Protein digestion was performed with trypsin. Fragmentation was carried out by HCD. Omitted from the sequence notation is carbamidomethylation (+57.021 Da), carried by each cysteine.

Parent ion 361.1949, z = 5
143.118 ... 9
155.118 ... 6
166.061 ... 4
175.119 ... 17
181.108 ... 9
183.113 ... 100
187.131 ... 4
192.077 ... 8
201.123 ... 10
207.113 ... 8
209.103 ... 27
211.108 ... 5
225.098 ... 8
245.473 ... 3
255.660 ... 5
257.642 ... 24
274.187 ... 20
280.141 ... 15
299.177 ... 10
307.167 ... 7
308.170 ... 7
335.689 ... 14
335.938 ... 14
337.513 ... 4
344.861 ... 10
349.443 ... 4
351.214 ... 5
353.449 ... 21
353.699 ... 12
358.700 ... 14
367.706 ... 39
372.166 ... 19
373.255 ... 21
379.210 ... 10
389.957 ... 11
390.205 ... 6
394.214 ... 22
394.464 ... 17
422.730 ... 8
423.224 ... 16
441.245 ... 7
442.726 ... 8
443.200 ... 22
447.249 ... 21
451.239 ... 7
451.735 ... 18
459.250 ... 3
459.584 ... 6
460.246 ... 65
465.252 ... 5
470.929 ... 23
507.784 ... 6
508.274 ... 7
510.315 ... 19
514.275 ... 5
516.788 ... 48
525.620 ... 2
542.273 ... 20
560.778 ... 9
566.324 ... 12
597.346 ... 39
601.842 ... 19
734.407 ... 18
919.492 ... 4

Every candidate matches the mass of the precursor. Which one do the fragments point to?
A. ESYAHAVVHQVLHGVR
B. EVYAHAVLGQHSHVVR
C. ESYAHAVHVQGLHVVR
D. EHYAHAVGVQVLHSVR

B, which is EVYAHAVLGQHSHVVR. b and y ions that find a matching peak: 2 for A, 20 for B, 6 for C and 2 for D.

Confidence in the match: high
Peak assignments:
mz,ion
460.246,y8^2
516.788,y9^2
597.346,y5
367.706,y6^2
209.103,AH internal
470.929,y13^3
443.200,YAHA internal
373.255,y3
447.249,y12^3
274.187,y2
372.166,YAH internal
510.315,y4
601.842,y11^2
734.407,y6
451.735,y8-17^2
175.119,y1
423.224,y7-17^2
280.141,AHA internal
358.700,y6-18^2
566.324,y10^2
379.210,AHAV internal
201.123,a2
299.177,y5^2
344.861,y9^3
181.108,AH-28 internal
225.098,HS internal
422.730,y7-18^2
451.239,y8-18^2
508.274,y9-17^2
308.170,HAV internal
307.167,y8^3
507.784,y9-18^2
255.660,y4^2
211.108,b2-18
919.492,y8
187.131,y3^2
245.473,y6^3